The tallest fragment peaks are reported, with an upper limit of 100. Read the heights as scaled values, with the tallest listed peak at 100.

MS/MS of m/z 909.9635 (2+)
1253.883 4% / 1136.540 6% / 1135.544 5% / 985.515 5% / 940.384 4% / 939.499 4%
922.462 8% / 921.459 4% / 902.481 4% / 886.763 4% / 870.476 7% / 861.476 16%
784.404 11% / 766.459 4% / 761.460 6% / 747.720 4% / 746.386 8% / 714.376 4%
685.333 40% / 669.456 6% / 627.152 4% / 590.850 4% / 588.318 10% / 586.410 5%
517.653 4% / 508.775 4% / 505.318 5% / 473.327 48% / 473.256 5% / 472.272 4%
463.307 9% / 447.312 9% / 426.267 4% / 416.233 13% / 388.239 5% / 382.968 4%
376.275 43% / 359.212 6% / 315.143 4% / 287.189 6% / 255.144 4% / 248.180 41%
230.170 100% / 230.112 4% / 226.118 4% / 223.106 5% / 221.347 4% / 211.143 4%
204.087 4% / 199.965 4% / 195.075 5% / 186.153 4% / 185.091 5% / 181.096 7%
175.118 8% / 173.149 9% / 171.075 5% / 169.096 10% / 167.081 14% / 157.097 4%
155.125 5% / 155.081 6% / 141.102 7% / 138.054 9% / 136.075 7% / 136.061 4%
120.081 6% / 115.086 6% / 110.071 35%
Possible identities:
* [TMT6plex]-GEGPDVHMT[Phospho]LPK[TMT6plex], near certain
Elemental formula: C71[13C]8H130N17[15N]2O25PS | Monoisotopic mass: 1817.9153 Da | Precursor error: -1.5 ppm | Matched intensity: 48% | Protein: Neuroblast differentiation-associated protein AHNAK (AHNAK, Q09666) | Species: Homo sapiens | Measured neutral mass: 1817.912 Da
Interpreted peaks: immonium H 110.071; intact tag 230.170; b1 287.189; y1 376.275; a2 388.239; b2 416.233; b3 473.256; y2 473.327; y3 586.410; b5 685.333; b6 784.404; b7 921.459; b9-H3PO4 1135.544; b9-H3PO4 M+1 1136.540

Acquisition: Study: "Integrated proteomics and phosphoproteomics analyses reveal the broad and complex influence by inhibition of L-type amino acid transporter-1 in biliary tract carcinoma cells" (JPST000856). The biological material was derived from Homo sapiens. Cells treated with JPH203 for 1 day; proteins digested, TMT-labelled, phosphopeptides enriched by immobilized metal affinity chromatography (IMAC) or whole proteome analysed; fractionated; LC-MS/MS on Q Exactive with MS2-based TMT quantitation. The sample: strain: HuCCT1; material: biliary tract cancer cells; extract: IMAC phosphopeptide enrichment. The peptides come from proteins digested with trypsin. The instrument in this experiment was Q Exactive.